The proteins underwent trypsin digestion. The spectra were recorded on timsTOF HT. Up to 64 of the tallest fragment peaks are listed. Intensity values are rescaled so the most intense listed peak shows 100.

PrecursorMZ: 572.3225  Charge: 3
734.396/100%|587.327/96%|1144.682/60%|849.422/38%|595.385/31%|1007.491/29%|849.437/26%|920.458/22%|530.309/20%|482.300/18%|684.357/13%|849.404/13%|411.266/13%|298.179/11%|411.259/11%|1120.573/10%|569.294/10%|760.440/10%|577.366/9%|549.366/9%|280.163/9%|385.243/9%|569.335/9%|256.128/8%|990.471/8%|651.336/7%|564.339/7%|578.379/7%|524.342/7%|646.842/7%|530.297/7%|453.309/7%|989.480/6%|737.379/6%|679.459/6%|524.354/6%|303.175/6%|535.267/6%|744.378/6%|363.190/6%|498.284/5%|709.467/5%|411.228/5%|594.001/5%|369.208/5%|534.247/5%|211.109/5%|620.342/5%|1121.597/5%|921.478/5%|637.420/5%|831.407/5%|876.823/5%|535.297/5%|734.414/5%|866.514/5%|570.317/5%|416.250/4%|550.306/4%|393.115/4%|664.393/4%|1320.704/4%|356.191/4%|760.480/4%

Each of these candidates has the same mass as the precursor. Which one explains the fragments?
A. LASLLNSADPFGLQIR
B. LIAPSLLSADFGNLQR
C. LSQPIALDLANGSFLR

It's B: LIAPSLLSADFGNLQR. Per candidate, the matched b and y ions number 1 for A, 11 for B and 0 for C.

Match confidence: 99%
Peak identities:
256.128 internal APS
298.179 internal PSL
303.175 y2
356.191 internal NLQ
385.243 internal LLSA
411.259 internal PSLL
482.300 b5
530.309 y4
569.335 internal PSLLSA
577.366 b6-H2O
587.327 y5
595.385 b6
734.396 y6
831.407 y7-H2O
849.422 y7
920.458 y8
989.480 y9-H2O
990.471 y9-NH3
1007.491 y9
1120.573 y10
1320.704 y12